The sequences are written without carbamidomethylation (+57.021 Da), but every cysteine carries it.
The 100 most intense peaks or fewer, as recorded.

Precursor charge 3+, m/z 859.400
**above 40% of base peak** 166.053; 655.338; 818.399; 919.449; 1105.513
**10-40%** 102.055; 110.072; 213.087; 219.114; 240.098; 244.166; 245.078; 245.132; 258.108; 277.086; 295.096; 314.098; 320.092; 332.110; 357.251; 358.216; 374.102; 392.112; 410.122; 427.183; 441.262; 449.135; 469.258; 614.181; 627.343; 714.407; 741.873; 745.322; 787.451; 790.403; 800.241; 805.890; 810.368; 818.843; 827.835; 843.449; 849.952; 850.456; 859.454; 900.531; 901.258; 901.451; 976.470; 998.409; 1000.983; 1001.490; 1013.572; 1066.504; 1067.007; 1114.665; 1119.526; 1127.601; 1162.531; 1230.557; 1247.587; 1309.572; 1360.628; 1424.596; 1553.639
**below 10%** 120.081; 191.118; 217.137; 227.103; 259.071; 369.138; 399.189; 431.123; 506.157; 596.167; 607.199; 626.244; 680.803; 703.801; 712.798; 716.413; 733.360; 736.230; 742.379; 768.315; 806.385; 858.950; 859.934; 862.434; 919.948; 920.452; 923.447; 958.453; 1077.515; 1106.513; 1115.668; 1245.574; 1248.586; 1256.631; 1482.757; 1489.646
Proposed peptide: EDSIMYNITNSSGIQIGSHNHMK - very likely
PTMs: none | Calculated mass: 2575.1795 Da | Explained intensity: 14% | Bonds covered: 9 of 22 | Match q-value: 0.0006 | Precursor neutral mass: 2575.178 Da
Assigned peaks: 919.449 -> y17(2+) | 110.072 -> H immonium | 1001.490 -> y18(2+) isotope | 102.055 -> a1 | 1067.007 -> y19(2+) isotope | 1000.983 -> y18(2+) | 427.183 -> b4-H2O | 314.098 -> b3-H2O | 805.890 -> y15(2+) | 245.078 -> b2 | 810.368 -> y7 | 332.110 -> b3 | 1066.504 -> y19(2+) | 862.434 -> y16(2+) | 806.385 -> y15(2+) isotope | 919.948 -> y17(2+) isotope | 920.452 -> y17(2+) 2nd isotope | 923.447 -> y8

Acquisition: Recorded for this sample: organism: Gallus gallus; fraction: high-pH fraction 7. Enzyme used for proteolysis: trypsin. MS instrument: Q Exactive | fragmentation: HCD.